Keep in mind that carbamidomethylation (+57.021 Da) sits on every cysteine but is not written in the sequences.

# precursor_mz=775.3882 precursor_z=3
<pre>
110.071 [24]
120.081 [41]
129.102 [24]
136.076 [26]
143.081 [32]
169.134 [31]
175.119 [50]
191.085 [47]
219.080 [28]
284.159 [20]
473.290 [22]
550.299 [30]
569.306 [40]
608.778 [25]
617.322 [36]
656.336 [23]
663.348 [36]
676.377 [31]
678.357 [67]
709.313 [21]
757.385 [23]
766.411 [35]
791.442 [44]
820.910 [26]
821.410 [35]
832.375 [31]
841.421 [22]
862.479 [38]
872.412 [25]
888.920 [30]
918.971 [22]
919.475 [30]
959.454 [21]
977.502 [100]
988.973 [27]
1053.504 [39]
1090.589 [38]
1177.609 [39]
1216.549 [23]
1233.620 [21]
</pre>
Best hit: RSPEVSTDSSTSLDAIQEFVR - 90%
PTMs: none | Formula: C97H158N28O38 | Calculated mass: 2323.1292 Da | Precursor error: +5.8 ppm | Share of listed intensity explained: 43% | Backbone bonds with an ion: 11 of 20 | Neutral mass: 2323.143 Da | Order taken from the database: R1-V5, S9-S12, E18-V20
Ion assignments:
<pre>
110.071 [24] = n/a
120.081 [41] = imm F
129.102 [24] = n/a
136.076 [26] = n/a
143.081 [32] = n/a
169.134 [31] = n/a
175.119 [50] = y1+
191.085 [47] = n/a
219.080 [28] = n/a
284.159 [20] = n/a
473.290 [22] = n/a
550.299 [30] = y4+
569.306 [40] = b5+
608.778 [25] = b12-H2O++
617.322 [36] = n/a
656.336 [23] = b6+
663.348 [36] = n/a
676.377 [31] = n/a
678.357 [67] = y5+
709.313 [21] = n/a
757.385 [23] = b7+
766.411 [35] = n/a
791.442 [44] = y6+
820.910 [26] = n/a
821.410 [35] = n/a
832.375 [31] = n/a
841.421 [22] = n/a
862.479 [38] = y7+
872.412 [25] = b8+
888.920 [30] = n/a
918.971 [22] = n/a
919.475 [30] = n/a
959.454 [21] = n/a
977.502 [100] = y8+
988.973 [27] = n/a
1053.504 [39] = n/a
1090.589 [38] = y9+
1177.609 [39] = n/a
1216.549 [23] = b12-H2O+
1233.620 [21] = n/a
</pre>

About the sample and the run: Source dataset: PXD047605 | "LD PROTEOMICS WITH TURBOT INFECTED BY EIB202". This one is from Scophthalmus maximus. Sample conditions: material: liver lipid droplets; time: 48 hours post-injection; treatment: PBS injection (control). Proteolysis: trypsin. The measurements used Q Exactive HF as the mass spectrometer and HCD for fragmentation.